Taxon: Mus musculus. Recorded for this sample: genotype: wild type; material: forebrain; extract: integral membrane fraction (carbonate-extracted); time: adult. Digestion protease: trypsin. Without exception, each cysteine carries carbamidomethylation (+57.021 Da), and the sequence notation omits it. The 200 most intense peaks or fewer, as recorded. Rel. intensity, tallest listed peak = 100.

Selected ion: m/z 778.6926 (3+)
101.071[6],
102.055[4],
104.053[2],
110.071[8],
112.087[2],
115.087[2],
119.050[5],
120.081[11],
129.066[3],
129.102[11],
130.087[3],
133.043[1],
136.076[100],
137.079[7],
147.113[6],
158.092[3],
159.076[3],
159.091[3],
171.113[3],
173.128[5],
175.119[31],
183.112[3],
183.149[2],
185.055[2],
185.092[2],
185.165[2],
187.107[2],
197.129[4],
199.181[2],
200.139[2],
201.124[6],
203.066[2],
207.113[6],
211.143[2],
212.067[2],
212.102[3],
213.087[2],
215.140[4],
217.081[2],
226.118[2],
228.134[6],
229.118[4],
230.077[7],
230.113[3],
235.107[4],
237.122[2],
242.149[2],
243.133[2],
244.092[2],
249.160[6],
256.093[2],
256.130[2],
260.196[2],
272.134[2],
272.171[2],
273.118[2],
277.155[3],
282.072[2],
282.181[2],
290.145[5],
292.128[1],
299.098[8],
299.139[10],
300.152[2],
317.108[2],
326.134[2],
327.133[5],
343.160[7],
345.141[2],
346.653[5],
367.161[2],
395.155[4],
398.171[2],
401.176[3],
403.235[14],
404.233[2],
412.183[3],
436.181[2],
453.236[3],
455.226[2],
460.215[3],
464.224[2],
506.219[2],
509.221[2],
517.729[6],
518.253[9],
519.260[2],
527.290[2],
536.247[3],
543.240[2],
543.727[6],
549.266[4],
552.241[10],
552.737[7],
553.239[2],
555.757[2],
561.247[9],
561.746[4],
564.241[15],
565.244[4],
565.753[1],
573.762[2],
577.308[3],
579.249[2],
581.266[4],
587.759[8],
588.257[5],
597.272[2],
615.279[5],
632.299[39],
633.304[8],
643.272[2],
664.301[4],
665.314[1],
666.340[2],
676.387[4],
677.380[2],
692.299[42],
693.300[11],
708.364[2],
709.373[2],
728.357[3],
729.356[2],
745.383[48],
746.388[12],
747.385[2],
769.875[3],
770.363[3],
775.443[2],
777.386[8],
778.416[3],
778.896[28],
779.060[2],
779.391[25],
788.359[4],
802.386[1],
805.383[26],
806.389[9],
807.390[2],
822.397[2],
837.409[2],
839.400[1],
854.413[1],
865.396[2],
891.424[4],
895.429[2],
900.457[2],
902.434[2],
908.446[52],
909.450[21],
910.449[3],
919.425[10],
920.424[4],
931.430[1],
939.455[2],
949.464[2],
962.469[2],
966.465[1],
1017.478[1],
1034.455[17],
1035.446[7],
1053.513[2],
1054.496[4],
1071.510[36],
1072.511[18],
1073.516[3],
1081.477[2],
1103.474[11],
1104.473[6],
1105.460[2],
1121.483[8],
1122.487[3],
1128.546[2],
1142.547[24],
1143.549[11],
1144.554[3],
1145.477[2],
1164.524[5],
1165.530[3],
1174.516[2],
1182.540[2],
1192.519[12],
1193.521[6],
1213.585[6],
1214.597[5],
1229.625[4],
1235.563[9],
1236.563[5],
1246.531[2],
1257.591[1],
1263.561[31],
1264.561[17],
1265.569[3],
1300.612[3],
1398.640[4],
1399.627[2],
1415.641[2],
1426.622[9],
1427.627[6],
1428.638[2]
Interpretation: [Formyl]-SREYQLNDSAAYYLNDLDR (possible, 45%); S[Formyl]REYQLNDSAAYYLNDLDR (unlikely, 35%)
The fragments leave the site open.
Protein match: Guanine nucleotide-binding protein G(i) subunit alpha-1 (Gnai1, B2RSH2); Residues: 143-161; Organism: Mus musculus
Explained peaks for the first candidate: Q immonium (101.071); E immonium (102.055); R-NH3 immonium (112.087); Y immonium (136.076); Y immonium isotope (137.079); y(1)-NH3 (158.092); internal SA (159.076); y(1) (175.119); internal DS-H2O (185.055); internal LN-CO (200.139); internal DL-CO (201.124); internal DS (203.066); internal AY-CO (207.113); internal SAA-H2O (212.102); internal LN (228.134); internal DL (229.118); internal ND (230.077); internal SAA (230.113); internal AY (235.107); internal QL (242.149); internal YL-CO (249.160); b(2) (272.134); y(2)-NH3 (273.118); internal YL (277.155); y(2) (290.145); internal YQ (292.128); internal NDS-H2O (299.098); internal YY-CO (299.139); internal NDS (317.108); internal YY (327.133); internal LND (343.160); internal DSAA (345.141); b(5)(2+) (346.653); internal AYY (398.171); b(3) (401.176); b(7)(2+) (460.215); b(8)-NH3(2+) (509.221); b(8)(2+) (517.729); y(4) (518.253); y(4) isotope (519.260); a(4) (536.247); b(9)-H2O(2+) (552.241); b(9)(2+) (561.247); b(9)(2+) isotope (561.746); b(4) (564.241); b(4) isotope (565.244); b(10)-H2O(2+) (587.759); b(10)-H2O(2+) isotope (588.257); y(5)-NH3 (615.279); y(5) (632.299); y(5) isotope (633.304); a(5) (664.301); b(5) (692.299); b(5) isotope (693.300); y(6)-NH3 (728.357); y(6)-NH3 isotope (729.356); y(6) (745.383); y(6) isotope (746.388); y(6) 2nd isotope (747.385); a(6) (777.386); b(6)-NH3 (788.359); b(6) (805.383); b(6) isotope (806.389); b(6) 2nd isotope (807.390); y(7)-NH3 (891.424); y(7) (908.446); y(7) isotope (909.450); y(7) 2nd isotope (910.449); b(7) (919.425); b(7) isotope (920.424); b(8) (1034.455); y(8) (1071.510); y(8) isotope (1072.511); y(8) 2nd isotope (1073.516); b(9)-H2O (1103.474); b(9)-H2O isotope (1104.473); b(9) (1121.483); b(9) isotope (1122.487); y(9) (1142.547); y(9) isotope (1143.549); y(9) 2nd isotope (1144.554); a(10) (1164.524); a(10) isotope (1165.530); b(10)-H2O (1174.516); b(10) (1192.519); b(10) isotope (1193.521); y(10) (1213.585); y(10) isotope (1214.597); a(11) (1235.563); a(11) isotope (1236.563); b(11)-NH3 (1246.531); b(11) (1263.561); b(11) isotope (1264.561); b(11) 2nd isotope (1265.569); y(11) (1300.612); y(12) (1415.641); b(12) (1426.622); b(12) isotope (1427.627); b(12) 2nd isotope (1428.638)